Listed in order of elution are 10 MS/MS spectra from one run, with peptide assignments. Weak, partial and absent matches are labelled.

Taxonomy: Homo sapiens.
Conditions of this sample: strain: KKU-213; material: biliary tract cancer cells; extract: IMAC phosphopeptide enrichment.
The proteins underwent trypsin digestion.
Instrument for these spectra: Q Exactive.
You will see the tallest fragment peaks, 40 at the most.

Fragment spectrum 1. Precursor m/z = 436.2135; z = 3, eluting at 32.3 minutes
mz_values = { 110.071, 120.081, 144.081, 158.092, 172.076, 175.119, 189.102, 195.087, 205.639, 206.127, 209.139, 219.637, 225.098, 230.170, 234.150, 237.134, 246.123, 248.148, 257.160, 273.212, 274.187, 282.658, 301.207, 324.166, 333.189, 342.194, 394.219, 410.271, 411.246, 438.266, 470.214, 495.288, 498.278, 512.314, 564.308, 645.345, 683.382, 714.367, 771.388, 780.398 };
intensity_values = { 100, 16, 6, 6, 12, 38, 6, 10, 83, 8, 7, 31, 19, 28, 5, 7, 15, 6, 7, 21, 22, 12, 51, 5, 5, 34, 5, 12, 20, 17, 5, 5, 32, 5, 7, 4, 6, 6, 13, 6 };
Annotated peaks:
  175.119 y1
  274.187 y2
  411.246 y3
  206.127 y3^2
  498.278 y4
  645.345 y5
  301.207 b1
  438.266 b2
  219.637 b2^2
  495.288 b3
  248.148 b3^2
  158.092 y1-17
  257.160 y2-17
  394.219 y3-17
  714.367 y6-98
  771.388 y7-98
  564.308 b4-98
  282.658 b4-98^2
  273.212 a1
  410.271 a2
  195.087 internal-HG
  209.139 internal-HV-28
  225.098 internal-SH
  237.134 internal-HV
  324.166 internal-SHV
  110.071 imm H
  120.081 imm F
  230.170 tag ion
Sequence: [+229.1629]-AHGS[+79.9663]FSHVR (0.99)
Matched intensity: 73%
Source protein: EH domain-binding protein 1-like protein 1 (EHBP1L1, Q8N3D4)
Precursor neutral mass: 1305.619 Da

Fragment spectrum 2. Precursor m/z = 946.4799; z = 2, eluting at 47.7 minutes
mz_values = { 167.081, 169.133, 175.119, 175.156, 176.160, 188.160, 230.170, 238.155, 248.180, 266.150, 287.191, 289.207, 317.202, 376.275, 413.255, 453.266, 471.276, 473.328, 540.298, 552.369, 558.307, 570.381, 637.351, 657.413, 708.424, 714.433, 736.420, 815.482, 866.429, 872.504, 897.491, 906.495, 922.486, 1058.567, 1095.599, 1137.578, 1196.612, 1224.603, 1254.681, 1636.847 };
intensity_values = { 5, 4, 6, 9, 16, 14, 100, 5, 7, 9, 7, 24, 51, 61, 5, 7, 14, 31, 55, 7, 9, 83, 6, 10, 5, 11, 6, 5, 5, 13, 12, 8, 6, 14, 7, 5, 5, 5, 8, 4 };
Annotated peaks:
  376.275 y1
  473.328 y2
  570.381 y3
  657.413 y4
  714.433 y5
  815.482 y6
  872.504 y7
  1058.567 y9
  1254.681 y11
  317.202 b1
  471.276 b3
  552.369 y3-18
  453.266 b3-18
  540.298 b4-98
  637.351 b5-98
  736.420 b6-98
  922.486 b8-98
  1137.578 b11-98
  1224.603 b12-98
  289.207 a1
  897.491 prec-98^2
  230.170 tag ion
Sequence: [+229.1629]-SPGS[+79.9663]PVGEGTGSPPK[+229.1629] (0.99)
Matched intensity: 80%
Source protein: Alpha-adducin (ADD1, P35611)
Precursor neutral mass: 1890.945 Da

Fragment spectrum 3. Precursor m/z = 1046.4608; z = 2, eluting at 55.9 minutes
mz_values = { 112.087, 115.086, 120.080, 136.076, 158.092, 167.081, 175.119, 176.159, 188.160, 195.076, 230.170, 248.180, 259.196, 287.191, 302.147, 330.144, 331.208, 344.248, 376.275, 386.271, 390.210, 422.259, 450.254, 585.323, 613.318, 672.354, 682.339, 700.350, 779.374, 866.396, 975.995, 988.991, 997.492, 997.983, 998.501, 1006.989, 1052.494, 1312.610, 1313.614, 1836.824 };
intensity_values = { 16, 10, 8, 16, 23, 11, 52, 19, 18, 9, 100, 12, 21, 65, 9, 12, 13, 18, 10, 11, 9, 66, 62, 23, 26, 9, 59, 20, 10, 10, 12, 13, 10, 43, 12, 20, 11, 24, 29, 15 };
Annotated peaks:
  175.119 y1
  390.210 y4
  866.396 y10
  1052.494 y12
  1312.610 y14
  287.191 b1
  450.254 b2
  613.318 b3
  158.092 y1-17
  302.147 y3-17
  682.339 b4-98
  259.196 a1
  422.259 a2
  585.323 a3
  112.087 imm R-17
  136.076 imm Y
  230.170 tag ion
  1313.614 y14 isotope
Sequence: [+229.1629]-GYYS[+79.9663]PYSVSGSGSTAGSR (0.95)
Matched intensity: 66%
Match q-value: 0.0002
Source protein: Plectin (PLEC, Q15149)
Precursor neutral mass: 2090.907 Da

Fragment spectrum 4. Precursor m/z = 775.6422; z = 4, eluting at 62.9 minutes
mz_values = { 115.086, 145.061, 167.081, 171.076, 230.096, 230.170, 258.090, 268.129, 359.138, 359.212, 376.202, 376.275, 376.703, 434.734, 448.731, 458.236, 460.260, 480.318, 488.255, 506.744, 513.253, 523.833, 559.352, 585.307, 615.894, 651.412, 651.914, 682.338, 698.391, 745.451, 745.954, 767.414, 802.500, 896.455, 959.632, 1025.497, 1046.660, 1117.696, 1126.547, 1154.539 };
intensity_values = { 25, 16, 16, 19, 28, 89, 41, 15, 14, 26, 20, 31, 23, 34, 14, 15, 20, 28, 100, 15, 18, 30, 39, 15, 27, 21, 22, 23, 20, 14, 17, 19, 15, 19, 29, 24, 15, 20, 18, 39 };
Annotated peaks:
  376.275 y1
  959.632 y4
  480.318 y4^2
  1046.660 y5
  523.833 y5^2
  1117.696 y6
  559.352 y6^2
  615.894 y7^2
  651.412 y8^2
  745.451 y10^2
  359.212 b1
  488.255 b2
  585.307 b3
  698.391 b4
  767.414 b5-98
  896.455 b6-98
  1025.497 b7-98
  1154.539 b8-98
  460.260 a2
  230.096 internal-PC[+57.0215]-28
  258.090 internal-PC[+57.0215]
  359.138 internal-PC[+57.0215]T
  230.170 tag ion
  651.914 y8^2 isotope
  745.954 y10^2 isotope
Sequence: [+229.1629]-EEPLS[+79.9663]EEEPC[+57.0215]TSTAIASPEK[+229.1629]K[+229.1629] (0.99)
Matched intensity: 72%
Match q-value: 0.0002
Source protein: Nucleolar protein 58 (NOP58, Q9Y2X3)
Precursor neutral mass: 3098.540 Da

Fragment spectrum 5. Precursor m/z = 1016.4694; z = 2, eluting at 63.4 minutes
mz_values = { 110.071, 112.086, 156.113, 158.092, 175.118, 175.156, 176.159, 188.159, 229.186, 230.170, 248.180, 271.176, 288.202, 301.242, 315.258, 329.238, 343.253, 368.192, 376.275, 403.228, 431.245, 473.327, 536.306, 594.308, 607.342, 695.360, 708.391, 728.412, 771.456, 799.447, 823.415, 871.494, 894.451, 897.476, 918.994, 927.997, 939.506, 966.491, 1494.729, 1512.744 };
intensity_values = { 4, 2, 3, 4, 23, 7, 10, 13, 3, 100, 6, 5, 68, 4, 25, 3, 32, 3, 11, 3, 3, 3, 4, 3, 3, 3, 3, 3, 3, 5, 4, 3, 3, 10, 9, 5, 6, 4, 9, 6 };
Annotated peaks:
  175.118 y1
  288.202 y2
  403.228 y3
  343.253 b1
  728.412 b6
  799.447 b7
  158.092 y1-17
  271.176 y2-17
  897.476 y9-98
  939.506 b9-98
  315.258 a1
  771.456 a7
  112.086 imm R-17
  230.170 tag ion
Sequence: [+229.1629]-LPSGSGAAS[+79.9663]PTGS[+79.9663]AVDIR (0.50); or [+229.1629]-LPSGSGAAS[+79.9663]PT[+79.9663]GSAVDIR (0.40)
Source protein: Neuroblast differentiation-associated protein AHNAK (AHNAK, Q09666)
Precursor neutral mass: 2030.924 Da

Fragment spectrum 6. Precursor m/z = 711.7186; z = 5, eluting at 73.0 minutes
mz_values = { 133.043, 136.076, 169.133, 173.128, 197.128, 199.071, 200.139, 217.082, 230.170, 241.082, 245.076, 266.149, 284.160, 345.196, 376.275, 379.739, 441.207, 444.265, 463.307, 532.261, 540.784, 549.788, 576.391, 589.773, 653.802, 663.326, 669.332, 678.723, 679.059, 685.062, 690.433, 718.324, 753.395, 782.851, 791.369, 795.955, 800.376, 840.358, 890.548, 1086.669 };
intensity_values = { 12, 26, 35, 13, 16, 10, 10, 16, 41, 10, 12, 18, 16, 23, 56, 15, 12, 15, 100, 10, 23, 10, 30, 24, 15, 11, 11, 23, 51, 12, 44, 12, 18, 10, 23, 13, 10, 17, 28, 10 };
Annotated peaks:
  376.275 y1
  463.307 y2
  576.391 y3
  690.433 y4
  890.548 y6
  1086.669 y8
  441.207 b5^2
  532.261 b7-98^2
  589.773 b8-98^2
  653.802 b9-98^2
  718.324 b10-98^2
  782.851 b11-98^2
  840.358 b12-98^2
  169.133 internal-PV-28
  197.128 internal-PV
  199.071 internal-ES-18
  217.082 internal-ES
  245.076 internal-ED
  266.149 internal-PVS-18
  284.160 internal-PVS
  133.043 imm C(cam)
  230.170 tag ion
Sequence: [+229.1629]-NVRS[+79.9663]DIS[+79.9663]DQEEDEESEGC[+57.0215]PVSINLSK[+229.1629] (0.99)
Matched intensity: 63%
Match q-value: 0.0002
Source protein: Pericentriolar material 1 protein (PCM1, Q15154)
Precursor neutral mass: 3553.557 Da

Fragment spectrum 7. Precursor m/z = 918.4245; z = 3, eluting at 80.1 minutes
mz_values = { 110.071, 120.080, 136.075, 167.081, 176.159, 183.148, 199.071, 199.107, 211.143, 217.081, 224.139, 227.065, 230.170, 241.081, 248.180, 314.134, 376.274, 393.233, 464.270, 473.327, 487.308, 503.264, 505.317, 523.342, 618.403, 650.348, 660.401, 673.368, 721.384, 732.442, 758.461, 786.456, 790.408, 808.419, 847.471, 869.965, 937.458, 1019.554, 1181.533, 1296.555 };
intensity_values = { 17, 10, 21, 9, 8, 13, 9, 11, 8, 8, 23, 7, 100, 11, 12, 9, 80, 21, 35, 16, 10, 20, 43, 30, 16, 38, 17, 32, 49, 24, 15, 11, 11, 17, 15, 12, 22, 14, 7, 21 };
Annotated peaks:
  376.274 y1
  505.317 y2
  618.403 y3
  732.442 y4
  847.471 y5
  1019.554 y7
  393.233 b1
  464.270 b2
  650.348 b3
  721.384 b4
  808.419 b5
  937.458 b6
  1181.533 b8
  1296.555 b9
  487.308 y2-18
  790.408 b5-18
  199.071 internal-SE-18
  217.081 internal-SE
  136.075 imm Y
  230.170 tag ion
Sequence: [+229.1629]-YAWASEEDDAS[+79.9663]SLTADNLEK[+229.1629] (0.50); or [+229.1629]-YAWASEEDDASS[+79.9663]LTADNLEK[+229.1629] (0.45)
Source protein: Isoform 2 of Centrosomal protein of 131 kDa (CEP131, Q9UPN4-2)
Precursor neutral mass: 2752.252 Da

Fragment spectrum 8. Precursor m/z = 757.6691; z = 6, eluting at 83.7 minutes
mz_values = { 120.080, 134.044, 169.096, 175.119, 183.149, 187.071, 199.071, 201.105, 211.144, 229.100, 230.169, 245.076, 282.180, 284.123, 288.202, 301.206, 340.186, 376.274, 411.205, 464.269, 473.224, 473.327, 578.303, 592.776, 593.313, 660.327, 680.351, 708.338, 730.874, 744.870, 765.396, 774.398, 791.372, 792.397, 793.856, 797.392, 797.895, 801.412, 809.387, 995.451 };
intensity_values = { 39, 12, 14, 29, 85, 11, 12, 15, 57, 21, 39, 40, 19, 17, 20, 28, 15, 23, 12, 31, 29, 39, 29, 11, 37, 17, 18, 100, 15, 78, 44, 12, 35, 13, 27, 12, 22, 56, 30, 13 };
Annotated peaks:
  175.119 y1
  301.206 b1
  464.269 b2
  593.313 b3
  708.338 b4
  809.387 b5
  995.451 b7
  791.372 b5-18
  282.180 internal-APL
  120.080 imm F
  230.169 tag ion
Sequence: [+229.1629]-AYEDTADDGGELADERPAFPM[+15.9949]VTAPLAQPERGS[+79.9663]MGS[+79.9663]LDR (0.20); or [+229.1629]-AYEDTADDGGELADERPAFPM[+15.9949]VT[+79.9663]APLAQPERGSMGS[+79.9663]LDR (0.15); or [+229.1629]-AYEDTADDGGELADERPAFPMVT[+79.9663]APLAQPERGS[+79.9663]M[+15.9949]GSLDR (0.15); or [+229.1629]-AYEDTADDGGELADERPAFPM[+15.9949]VT[+79.9663]APLAQPERGS[+79.9663]MGSLDR (0.10)
Precursor neutral mass: 4539.971 Da

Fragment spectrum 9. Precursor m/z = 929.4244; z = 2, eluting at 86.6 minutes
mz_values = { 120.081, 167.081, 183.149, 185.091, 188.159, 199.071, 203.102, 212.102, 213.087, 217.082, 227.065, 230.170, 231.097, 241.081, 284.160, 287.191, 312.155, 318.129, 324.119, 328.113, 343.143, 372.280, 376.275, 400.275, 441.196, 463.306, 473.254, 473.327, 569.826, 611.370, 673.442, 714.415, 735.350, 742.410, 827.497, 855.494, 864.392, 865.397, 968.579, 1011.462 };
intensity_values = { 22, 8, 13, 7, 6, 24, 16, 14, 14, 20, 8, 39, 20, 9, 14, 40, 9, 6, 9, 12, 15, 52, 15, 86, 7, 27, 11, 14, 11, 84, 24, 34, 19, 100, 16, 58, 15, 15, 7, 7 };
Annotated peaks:
  287.191 b1
  400.275 b2
  611.370 b4
  742.410 b5
  855.494 b6
  968.579 b7
  217.082 y2-18
  318.129 y3-18
  372.280 a2
  714.415 a5
  827.497 a6
  203.102 internal-ET-28
  212.102 internal-PN
  213.087 internal-ET-18
  231.097 internal-ET
  343.143 internal-PNM
  230.170 tag ion
Sequence: [+229.1629]-GIPNMLLS[+79.9663]EEETES (0.60); or [+229.1629]-GIPNMLLSEEET[+79.9663]ES (0.20); or [+229.1629]-GIPNMLLSEEETES[+79.9663] (0.10)
Source protein: Multifunctional methyltransferase subunit TRM112-like protein (TRMT112, Q9UI30)
Precursor neutral mass: 1856.834 Da

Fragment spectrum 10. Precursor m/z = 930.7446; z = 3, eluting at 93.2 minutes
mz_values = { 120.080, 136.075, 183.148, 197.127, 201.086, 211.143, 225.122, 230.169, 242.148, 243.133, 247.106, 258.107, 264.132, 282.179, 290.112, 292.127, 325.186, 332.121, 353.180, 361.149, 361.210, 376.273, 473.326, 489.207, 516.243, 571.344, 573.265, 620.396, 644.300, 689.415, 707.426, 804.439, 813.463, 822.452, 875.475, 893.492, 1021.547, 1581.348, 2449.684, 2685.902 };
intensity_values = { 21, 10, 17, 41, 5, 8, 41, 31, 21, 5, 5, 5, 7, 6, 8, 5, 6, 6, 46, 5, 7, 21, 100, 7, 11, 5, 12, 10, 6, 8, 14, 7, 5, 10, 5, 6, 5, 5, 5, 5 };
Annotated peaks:
  376.273 y1
  473.326 y2
  620.396 y3
  707.426 y4
  822.452 y5
  893.492 y6
  1021.547 y8
  689.415 y4-18
  804.439 y5-18
  875.475 y6-18
  225.122 b2-98
  353.180 b3-98
  516.243 b4-98
  573.265 b5-98
  644.300 b6-98
  183.148 internal-PL-28
  201.086 internal-AE
  211.143 internal-PL
  242.148 internal-LQ
  258.107 internal-GAE
  264.132 internal-QY-28
  282.179 internal-PLA
  292.127 internal-QY
  120.080 imm F
  136.075 imm Y
  230.169 tag ion
Sequence: [+42.0106]-S[+79.9663]LQYGAEET[+79.9663]PLAGSYGAADSFPK[+229.1629] (0.70); or [+42.0106]-S[+79.9663]LQYGAEETPLAGS[+79.9663]YGAADSFPK[+229.1629] (0.20); or [+42.0106]-S[+79.9663]LQYGAEETPLAGSY[+79.9663]GAADSFPK[+229.1629] (0.10)
Source protein: Ras-related GTP-binding protein C (RRAGC, Q9HB90)
Precursor neutral mass: 2789.212 Da